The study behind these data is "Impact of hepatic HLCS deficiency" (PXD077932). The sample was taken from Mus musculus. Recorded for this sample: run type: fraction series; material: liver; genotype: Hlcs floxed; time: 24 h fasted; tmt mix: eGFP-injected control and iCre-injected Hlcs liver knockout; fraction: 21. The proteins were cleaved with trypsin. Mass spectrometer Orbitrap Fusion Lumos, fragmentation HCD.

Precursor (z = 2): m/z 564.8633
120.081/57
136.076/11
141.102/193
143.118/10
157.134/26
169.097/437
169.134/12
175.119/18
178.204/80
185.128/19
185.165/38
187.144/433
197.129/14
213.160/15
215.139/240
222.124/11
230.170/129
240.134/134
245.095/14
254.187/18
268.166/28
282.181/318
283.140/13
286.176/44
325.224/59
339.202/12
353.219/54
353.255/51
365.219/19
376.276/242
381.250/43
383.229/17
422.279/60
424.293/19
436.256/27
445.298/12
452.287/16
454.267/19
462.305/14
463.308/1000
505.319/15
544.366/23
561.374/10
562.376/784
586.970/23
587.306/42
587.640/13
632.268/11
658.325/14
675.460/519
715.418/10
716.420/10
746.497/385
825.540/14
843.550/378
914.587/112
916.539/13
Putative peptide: TIAPALVSK[TMT6plex] [confident, 99%]
Modifications: a TMT 6/10/11-plex tag on K9
Formula: C49[13C]4H94N11[15N]O14
Monoisotopic mass: 1127.7117 Da
Explained intensity: 91%
Bond coverage: 7 of 8
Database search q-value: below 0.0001
Measured neutral mass: 1127.712 Da
Stretches of unproven order: T1-I2
Fragment annotation:
376.28 → y(1)
463.31 → y(2)
562.38 → y(3)
675.46 → y(4)
746.50 → y(5)
843.55 → y(6)
422.28 → y(6)^2
914.59 → y(7)
215.14 → b(2)
286.18 → b(3)
383.23 → b(4)
454.27 → b(5)
445.30 → y(2)-H2O
544.37 → y(3)-H2O
825.54 → y(6)-H2O
197.13 → b(2)-H2O
268.17 → b(3)-H2O
365.22 → b(4)-H2O
436.26 → b(5)-H2O
187.14 → a(2)
141.10 → internal AP-CO
157.13 → internal IA-CO
169.10 → internal AP
185.13 → internal IA
185.17 → internal LV-CO
213.16 → internal LV
240.13 → internal APA
282.18 → internal IAP
353.22 → internal IAPA
381.25 → internal PALV
230.17 → tag ion